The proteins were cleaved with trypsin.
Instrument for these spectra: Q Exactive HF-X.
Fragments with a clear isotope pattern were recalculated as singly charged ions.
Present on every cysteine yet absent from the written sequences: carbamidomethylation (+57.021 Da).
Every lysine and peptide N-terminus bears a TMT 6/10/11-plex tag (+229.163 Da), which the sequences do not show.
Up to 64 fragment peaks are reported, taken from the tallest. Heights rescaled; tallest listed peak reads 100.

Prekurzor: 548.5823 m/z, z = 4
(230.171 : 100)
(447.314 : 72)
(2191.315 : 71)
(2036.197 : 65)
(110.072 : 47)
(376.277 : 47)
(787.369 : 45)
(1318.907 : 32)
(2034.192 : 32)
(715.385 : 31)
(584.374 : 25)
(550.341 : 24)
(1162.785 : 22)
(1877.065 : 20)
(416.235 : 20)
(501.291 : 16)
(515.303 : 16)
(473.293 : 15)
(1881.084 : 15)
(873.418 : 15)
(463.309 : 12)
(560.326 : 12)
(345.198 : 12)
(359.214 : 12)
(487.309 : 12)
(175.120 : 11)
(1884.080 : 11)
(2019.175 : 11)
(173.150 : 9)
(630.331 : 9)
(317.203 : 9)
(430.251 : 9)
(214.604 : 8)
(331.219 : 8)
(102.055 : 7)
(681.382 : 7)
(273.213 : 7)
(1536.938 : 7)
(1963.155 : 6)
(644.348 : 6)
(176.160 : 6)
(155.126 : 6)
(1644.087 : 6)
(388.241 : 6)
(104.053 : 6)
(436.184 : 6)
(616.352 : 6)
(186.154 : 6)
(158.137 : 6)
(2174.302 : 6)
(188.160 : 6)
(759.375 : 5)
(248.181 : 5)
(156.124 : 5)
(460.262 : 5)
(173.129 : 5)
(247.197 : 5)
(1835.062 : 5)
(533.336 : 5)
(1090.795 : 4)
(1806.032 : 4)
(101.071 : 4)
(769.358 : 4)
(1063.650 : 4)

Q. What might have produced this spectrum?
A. EAAEQDVEKKK [0.99]

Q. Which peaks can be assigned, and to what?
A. {"101.071": "immonium Q", "102.055": "immonium E", "230.171": "whole tag", "331.219": "a1", "359.214": "b1", "376.277": "y1", "430.251": "b2", "473.293": "a3", "501.291": "b3", "630.331": "b4", "873.418": "b6", "1090.795": "y3", "1318.907": "y5", "2191.315": "prec"}